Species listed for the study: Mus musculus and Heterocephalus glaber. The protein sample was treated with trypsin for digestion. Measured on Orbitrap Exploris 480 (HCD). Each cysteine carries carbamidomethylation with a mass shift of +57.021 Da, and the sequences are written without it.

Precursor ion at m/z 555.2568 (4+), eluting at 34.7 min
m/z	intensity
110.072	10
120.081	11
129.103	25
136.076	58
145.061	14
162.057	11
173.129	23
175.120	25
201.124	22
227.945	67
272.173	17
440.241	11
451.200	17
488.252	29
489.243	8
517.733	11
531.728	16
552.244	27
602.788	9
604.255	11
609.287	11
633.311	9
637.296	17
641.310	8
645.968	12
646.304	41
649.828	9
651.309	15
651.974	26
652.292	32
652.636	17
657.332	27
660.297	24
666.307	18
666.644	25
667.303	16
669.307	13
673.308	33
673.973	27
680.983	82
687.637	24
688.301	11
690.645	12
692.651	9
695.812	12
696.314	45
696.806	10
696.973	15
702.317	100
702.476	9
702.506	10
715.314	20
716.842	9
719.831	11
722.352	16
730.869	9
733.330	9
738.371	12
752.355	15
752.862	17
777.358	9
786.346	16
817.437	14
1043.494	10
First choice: ISGASEKDIVHSGLAYTM(+15.99)ER and a calcium ion in place of two protons (+37.947 Da), position not fixed by the fragments
Match confidence: 0.40
Not ruled out: none
Fragment annotation: 175.120 = y1, 451.200 = y3, 552.244 = y4, 715.314 = y5, 786.346 = y6, 1043.494 = y9, 673.308 = y18^3, 702.317 = y19^3, 201.124 = b2, 660.297 = b13^2, 716.842 = b14^2, 752.355 = b15^2, 651.309 = y5-CH4SO, 722.352 = y6-CH4SO, 173.129 = a2, 110.072 = immonium H, 136.076 = immonium Y, 752.862 = b15^2 M+1